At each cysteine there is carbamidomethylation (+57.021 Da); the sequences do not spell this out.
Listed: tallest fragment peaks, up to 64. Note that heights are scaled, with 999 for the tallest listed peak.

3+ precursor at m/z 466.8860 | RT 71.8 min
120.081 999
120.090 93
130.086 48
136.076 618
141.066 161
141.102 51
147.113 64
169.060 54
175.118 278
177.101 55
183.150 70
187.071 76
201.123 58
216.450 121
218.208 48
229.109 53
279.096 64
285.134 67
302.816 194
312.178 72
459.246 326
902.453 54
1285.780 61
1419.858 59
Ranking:
- EGFYDNTIFHR (confidence 99%)
Modified residues: none
Chemical formula: C64H87N17O19
Precursor error: -0.2 ppm
Share of listed intensity explained: 70%
Neutral mass: 1397.636 Da
Peaks accounted for:
120.081 → imm F
136.076 → imm Y
169.060 → b2-H2O
175.118 → y1
187.071 → b2
279.096 → internal-YD
285.134 → internal-FH
312.178 → y2
459.246 → y3
902.453 → y7

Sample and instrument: Species in the dataset: Candida albicans and Proteus mirabilis HI4320. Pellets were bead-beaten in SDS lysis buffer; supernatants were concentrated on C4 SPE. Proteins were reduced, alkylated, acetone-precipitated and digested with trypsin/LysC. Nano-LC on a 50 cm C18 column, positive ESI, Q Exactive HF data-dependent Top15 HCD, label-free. The protein sample was treated with trypsin for digestion. Run on Q Exactive HF.